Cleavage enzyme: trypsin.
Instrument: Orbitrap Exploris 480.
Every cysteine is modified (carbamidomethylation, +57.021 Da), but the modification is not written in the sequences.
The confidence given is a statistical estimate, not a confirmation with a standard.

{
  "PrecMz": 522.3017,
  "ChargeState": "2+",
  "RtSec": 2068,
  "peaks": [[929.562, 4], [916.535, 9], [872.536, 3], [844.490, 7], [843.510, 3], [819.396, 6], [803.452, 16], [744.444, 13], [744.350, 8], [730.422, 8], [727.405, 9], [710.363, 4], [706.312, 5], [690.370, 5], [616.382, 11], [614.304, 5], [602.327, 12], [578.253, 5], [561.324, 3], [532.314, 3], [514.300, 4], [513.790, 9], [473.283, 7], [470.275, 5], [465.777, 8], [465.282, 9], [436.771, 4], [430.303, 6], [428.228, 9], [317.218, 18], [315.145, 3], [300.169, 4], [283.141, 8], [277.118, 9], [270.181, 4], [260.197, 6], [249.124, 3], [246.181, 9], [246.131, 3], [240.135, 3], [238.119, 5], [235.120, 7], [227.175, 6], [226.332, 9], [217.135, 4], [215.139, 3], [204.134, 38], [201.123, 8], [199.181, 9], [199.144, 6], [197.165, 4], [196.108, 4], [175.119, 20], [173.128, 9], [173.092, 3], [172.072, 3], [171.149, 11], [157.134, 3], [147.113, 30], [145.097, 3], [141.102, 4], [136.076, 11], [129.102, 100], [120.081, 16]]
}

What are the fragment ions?
y1-H2O at 129.102 | y2 at 204.134 | y1 at 147.113 | y3 at 317.218 | y6 at 744.444 | y5 at 616.382 | b4 at 428.228 | precursor-NH3(2+) at 513.790 | y8(2+) at 465.282 | b3-NH3 at 283.141 | y4 at 430.303 | internal WLLG at 470.275 | b5 at 614.304 | b6-NH3 at 710.363 | b3 at 300.169 | y7(2+) at 436.771 | y8 at 929.562 | y7 at 872.536 | b2 at 172.072

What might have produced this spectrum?
* NGKQWLLGK [confident, 99%]
Apparently also in the isolation window: KLLEATELK/2 at m/z 522.82, with y2 at 260.197 | y5 at 561.324 | y6 at 690.370 | y7 at 803.452 | y8 at 916.535